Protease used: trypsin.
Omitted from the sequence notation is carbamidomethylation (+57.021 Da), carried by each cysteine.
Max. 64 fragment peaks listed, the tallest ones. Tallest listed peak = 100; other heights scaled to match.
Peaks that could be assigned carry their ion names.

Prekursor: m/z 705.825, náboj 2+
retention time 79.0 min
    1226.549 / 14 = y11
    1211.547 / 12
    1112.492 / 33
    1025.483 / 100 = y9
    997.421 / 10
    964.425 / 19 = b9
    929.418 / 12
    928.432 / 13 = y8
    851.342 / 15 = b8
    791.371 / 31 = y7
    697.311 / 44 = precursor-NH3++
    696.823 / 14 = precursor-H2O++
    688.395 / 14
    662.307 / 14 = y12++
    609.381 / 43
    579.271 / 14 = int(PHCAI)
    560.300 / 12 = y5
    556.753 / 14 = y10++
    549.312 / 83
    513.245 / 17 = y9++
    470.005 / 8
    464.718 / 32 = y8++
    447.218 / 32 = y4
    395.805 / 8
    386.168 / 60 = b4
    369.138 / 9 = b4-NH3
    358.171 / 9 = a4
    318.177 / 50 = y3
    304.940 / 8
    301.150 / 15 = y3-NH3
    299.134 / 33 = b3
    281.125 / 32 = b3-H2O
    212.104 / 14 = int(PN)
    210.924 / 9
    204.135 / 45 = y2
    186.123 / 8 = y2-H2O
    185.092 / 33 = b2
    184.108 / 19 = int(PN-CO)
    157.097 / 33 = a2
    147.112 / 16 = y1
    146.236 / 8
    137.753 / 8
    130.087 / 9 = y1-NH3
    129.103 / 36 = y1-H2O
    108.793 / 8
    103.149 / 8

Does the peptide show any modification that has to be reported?
No modification to report.

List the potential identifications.
SPNSPHCAIENGK (99%)

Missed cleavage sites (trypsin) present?
Count: 0.

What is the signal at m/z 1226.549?
For m/z 1226.549, the assignment is y11: the last 11 residues (NSPHCAIENGK), charge 1+.

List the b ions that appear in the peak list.
b2, b3, b4, b8 and b9.